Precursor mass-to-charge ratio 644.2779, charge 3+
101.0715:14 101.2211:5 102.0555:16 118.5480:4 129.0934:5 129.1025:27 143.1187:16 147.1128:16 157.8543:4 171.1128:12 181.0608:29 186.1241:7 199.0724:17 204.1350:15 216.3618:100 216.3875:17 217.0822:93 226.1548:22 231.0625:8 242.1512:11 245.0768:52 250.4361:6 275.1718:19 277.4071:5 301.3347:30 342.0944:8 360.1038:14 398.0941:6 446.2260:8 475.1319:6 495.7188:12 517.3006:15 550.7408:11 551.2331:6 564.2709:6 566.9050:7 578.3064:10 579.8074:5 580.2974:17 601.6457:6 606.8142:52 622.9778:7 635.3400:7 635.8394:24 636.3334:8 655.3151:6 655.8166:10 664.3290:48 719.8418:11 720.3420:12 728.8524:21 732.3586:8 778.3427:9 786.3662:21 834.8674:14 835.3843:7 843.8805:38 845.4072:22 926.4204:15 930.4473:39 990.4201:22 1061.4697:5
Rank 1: DEDDEN[+0.9840]GPKPNSDLEAGK (confidence 99%)
Modified residues: deamidation on N6; Theoretical neutral mass: 1929.8076 Da; Precursor error: +2.2 ppm; Cleavages seen: 11 of 17; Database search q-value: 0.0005; Protein match: Sodium channel protein type 2 subunit alpha (Scn2a, B1AWN6); Location: 43-60; Taxon: Mus musculus
Assignments: 147.1128 = y1+; 204.1350 = y2+; 275.1718 = y3+; 517.3006 = y5+; 930.4473 = y9+; 578.3064 = y11++; 606.8142 = y12++; 664.3290 = y13++; 728.8524 = y14++; 786.3662 = y15++; 843.8805 = y16++; 245.0768 = b2+; 360.1038 = b3+; 475.1319 = b4+; 129.1025 = y1-H2O+; 186.1241 = y2-H2O+; 655.3151 = y13-H2O++; 655.8166 = y13-NH3++; 719.8418 = y14-H2O++; 720.3420 = y14-NH3++; 834.8674 = y16-H2O++; 342.0944 = b3-H2O+; 217.0822 = a2+; 226.1548 = int PK; 231.0625 = int DD; 102.0555 = E immonium

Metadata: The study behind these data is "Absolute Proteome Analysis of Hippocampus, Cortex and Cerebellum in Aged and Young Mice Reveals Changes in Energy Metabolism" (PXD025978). Sample organism: Mus musculus. Sample conditions: strain: C57BL/10J; extract: SDS lysate, MED FASP LysC and trypsin digest. The proteins underwent trypsin digestion. Data were collected with HCD fragmentation on Q Exactive HF.